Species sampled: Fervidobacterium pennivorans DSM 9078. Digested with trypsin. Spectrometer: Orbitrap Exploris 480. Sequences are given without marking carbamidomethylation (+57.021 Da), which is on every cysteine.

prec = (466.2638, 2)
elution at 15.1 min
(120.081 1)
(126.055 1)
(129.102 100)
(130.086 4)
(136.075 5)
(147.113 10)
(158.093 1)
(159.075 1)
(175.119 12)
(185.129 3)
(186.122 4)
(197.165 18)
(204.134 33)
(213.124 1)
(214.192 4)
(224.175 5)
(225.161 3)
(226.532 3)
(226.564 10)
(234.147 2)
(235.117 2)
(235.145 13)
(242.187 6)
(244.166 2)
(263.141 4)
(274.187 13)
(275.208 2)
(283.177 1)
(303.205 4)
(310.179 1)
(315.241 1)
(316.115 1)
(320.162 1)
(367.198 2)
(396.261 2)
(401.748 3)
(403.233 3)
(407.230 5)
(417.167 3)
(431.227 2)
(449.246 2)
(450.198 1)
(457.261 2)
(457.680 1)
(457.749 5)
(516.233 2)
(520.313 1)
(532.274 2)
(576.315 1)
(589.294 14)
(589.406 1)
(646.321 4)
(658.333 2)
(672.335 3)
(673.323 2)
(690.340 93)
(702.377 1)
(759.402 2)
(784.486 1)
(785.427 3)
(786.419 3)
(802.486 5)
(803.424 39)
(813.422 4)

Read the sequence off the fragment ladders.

At charge 2+, a precursor m/z of 466.2638 gives a neutral mass of 930.513 Da.

Stepping through the y ions from the C-terminus, beginning from water plus a proton (19.018):
y1 175.119: +156.101 = R
y2 274.187: +99.068 = V
y3 403.233: +129.046 = E
y4 532.274: +129.041 = E
y5 589.294: +57.020 = G
y6 690.340: +101.046 = T
y7 803.424: +113.084 = L/I
Beyond the last y ion, up to the whole peptide (MH+): 128.10 = K

In the b series, reading runs from the N-terminus and begins at a proton (1.007):
b2 242.187: +241.180 = a gap, perhaps K + L/I
b? 658.333: +416.146 = a gap (residues unknown)
Step from the final b ion to the whole peptide (MH+ - H2O): 255.18 = a gap, perhaps R + V

KITGEEVR, calculated mass 930.513 Da, is the peptide that was matched. The steps do not tell L from I, so the letters chosen there are not shown by the ladders.

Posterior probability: 0.99
Explained peaks:
690.340,y6
803.424,y7
589.294,y5
274.187,y2
175.119,y1
242.187,b2
224.175,b2-H2O
457.749,prec-NH3++
214.192,a2
403.233,y3
225.161,b2-NH3
672.335,y6-H2O
457.261,prec-H2O++
532.274,y4
658.333,b6
673.323,y6-NH3
315.241,a3
158.093,y1-NH3
159.075,internal TG
316.115,internal GEE
Apparently also in the isolation window: KPGKLPYK, charge 2, m/z 465.79; its peaks: y1 147.113, b3 283.177, y3 407.230, y4 520.313, y7 802.486